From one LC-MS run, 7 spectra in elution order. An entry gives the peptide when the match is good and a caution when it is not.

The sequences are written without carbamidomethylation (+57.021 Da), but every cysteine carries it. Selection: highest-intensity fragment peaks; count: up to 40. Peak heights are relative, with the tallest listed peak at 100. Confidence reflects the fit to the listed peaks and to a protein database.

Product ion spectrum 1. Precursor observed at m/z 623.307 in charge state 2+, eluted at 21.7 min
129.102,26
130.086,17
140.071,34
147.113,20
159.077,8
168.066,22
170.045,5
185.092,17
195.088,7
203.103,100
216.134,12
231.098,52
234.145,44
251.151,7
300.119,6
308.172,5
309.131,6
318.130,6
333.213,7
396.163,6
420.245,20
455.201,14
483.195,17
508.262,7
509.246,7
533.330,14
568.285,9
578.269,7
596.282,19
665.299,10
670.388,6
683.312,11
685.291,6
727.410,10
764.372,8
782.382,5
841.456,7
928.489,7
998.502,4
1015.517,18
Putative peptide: TESSNGHLSVSK
Chance of being right: 0.99
Modified residues: none
Cleavages seen: 10 of 11
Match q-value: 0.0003
Labelled peaks:
  129.102 y1-H2O
  130.086 y1-NH3
  147.113 y1
  195.088 int. GH
  203.103 a2
  216.134 y2-H2O
  231.098 b2
  234.145 y2
  251.151 int. HL
  300.119 b3-H2O
  308.172 int. GHL
  309.131 int. NGH
  318.130 b3
  333.213 y3
  396.163 int. SNGH
  420.245 y4
  508.262 y10++
  533.330 y5
  670.388 y6
  727.410 y7
  841.456 y8
  928.489 y9
  1015.517 y10

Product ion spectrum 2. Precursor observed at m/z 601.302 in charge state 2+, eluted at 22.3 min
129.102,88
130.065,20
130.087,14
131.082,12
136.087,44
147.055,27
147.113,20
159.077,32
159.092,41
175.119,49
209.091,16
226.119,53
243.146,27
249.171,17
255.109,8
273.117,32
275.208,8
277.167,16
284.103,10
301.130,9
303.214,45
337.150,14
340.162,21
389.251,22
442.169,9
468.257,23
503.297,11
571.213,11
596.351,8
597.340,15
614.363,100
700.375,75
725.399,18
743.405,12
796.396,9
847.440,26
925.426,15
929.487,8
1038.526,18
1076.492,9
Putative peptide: TGNWEPQNKK
Chance of being right: 0.99
Modified residues: none
Cleavages seen: 7 of 9
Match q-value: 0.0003
Labelled peaks:
  129.102 y1-H2O
  130.087 y1-NH3
  131.082 a2
  147.113 y1
  159.077 b2
  159.092 immonium W
  255.109 b3-H2O
  273.117 b3
  275.208 y2
  340.162 int. PQN
  389.251 y3
  442.169 b4-NH3
  468.257 int. PQNK
  571.213 b5-NH3
  597.340 y5-NH3
  614.363 y5
  725.399 y6-H2O
  743.405 y6
  929.487 y7

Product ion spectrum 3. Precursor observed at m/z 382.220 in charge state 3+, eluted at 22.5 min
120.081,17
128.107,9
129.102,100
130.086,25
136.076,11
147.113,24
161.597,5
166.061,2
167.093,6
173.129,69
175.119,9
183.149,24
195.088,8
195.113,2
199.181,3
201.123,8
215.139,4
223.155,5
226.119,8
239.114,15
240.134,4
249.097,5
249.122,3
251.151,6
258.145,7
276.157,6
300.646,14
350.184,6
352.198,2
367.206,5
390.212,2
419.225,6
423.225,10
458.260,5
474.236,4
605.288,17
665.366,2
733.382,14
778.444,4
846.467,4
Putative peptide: KTHINKFEK
Chance of being right: 0.99
Modified residues: none
Cleavages seen: 6 of 8
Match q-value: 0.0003
Labelled peaks:
  120.081 immonium F
  129.102 y1-H2O
  130.086 y1-NH3
  147.113 y1
  258.145 y2-H2O
  276.157 y2
  350.184 b3-NH3
  352.198 int. THI
  367.206 b3
  390.212 int. NKF
  423.225 y3
  458.260 y7++
  665.366 y5
  778.444 y6

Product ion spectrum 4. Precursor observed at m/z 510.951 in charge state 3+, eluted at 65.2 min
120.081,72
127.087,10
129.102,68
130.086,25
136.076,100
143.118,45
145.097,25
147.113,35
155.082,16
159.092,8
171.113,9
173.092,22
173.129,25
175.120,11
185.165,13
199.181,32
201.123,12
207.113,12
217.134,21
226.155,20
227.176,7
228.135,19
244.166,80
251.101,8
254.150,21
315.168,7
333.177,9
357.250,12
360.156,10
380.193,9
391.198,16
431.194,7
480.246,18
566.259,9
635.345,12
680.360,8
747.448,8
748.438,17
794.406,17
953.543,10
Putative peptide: GIYPFDALHELKK
Chance of being right: 0.90
Modified residues: none
Cleavages seen: 3 of 12
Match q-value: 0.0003
Labelled peaks:
  120.081 immonium F
  129.102 y1-H2O
  130.086 y1-NH3
  136.076 immonium Y
  143.118 a2
  147.113 y1
  171.113 b2
  360.156 int. PFD
  380.193 int. LHE
  431.194 int. PFDA
  953.543 y8

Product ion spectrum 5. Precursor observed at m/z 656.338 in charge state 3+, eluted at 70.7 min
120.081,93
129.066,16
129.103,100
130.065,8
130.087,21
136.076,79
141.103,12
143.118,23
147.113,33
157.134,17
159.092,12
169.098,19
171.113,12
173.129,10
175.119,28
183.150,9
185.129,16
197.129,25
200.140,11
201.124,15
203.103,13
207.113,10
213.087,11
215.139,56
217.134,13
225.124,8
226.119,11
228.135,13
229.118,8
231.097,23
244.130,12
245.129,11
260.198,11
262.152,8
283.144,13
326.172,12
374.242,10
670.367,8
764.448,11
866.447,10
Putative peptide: EITEYFDKIGM(+15.99)HINLK
Chance of being right: 0.60
Labelled peaks:
  120.081 immonium F
  129.103 y1-H2O
  130.087 y1-NH3
  136.076 immonium Y
  147.113 y1
  215.139 a2
  225.124 b2-H2O
  260.198 y2
  326.172 b3-H2O
  374.242 y3

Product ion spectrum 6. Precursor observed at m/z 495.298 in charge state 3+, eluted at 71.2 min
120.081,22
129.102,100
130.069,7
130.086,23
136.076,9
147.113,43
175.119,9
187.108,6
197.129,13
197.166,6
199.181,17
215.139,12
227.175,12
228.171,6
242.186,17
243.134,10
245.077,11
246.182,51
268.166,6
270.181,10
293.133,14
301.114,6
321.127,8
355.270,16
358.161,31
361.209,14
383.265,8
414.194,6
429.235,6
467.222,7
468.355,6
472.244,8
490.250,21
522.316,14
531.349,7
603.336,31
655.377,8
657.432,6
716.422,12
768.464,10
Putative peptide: IKILDGQILEDVK
Chance of being right: 0.99
Modified residues: none
Cleavages seen: 9 of 12
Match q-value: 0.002
Labelled peaks:
  129.102 y1-H2O
  130.086 y1-NH3
  147.113 y1
  199.181 int. IL-CO
  215.139 int. LE-CO
  227.175 int. IL
  228.171 y2-H2O
  242.186 b2
  243.134 int. LE
  245.077 int. ED
  246.182 y2
  301.114 int. DGQ
  355.270 b3
  358.161 int. LED
  361.209 y3
  468.355 b4
  472.244 y4-H2O
  490.250 y4
  603.336 y5
  716.422 y6
  768.464 b7

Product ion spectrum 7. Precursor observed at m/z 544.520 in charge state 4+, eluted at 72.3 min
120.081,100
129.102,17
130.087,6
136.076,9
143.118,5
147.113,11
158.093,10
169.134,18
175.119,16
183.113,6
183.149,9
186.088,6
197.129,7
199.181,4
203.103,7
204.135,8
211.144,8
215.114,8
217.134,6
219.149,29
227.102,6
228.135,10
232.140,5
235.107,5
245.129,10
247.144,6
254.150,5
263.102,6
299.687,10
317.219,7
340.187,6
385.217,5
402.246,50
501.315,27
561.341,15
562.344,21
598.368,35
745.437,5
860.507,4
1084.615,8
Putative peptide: VFDDSDM(+15.99)HKPLEFPVGLGR
Chance of being right: 0.90
Modified residues: oxidation on M7
Cleavages seen: 8 of 18
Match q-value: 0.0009
Labelled peaks:
  120.081 immonium F
  158.093 y1-NH3
  169.134 int. PV-CO
  175.119 y1
  183.149 int. PL-CO
  197.129 int. PV
  211.144 int. PL
  215.114 y2-NH3
  217.134 int. FP-CO
  219.149 a2
  228.135 int. GLG
  232.140 y2
  235.107 int. FD-CO
  245.129 int. FP
  247.144 b2
  254.150 int. PVG
  263.102 int. FD
  299.687 y6++
  340.187 int. PLE
  385.217 y4-NH3
  402.246 y4
  501.315 y5
  598.368 y6
  745.437 y7
  1084.615 y10

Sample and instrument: Biological source: Treponema denticola ATCC 35405. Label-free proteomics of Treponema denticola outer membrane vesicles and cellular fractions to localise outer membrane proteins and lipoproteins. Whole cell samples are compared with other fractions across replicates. Sample conditions: strain: ATCC 35405. Proteins were cut into peptides with trypsin. Data were collected with HCD fragmentation on Q Exactive.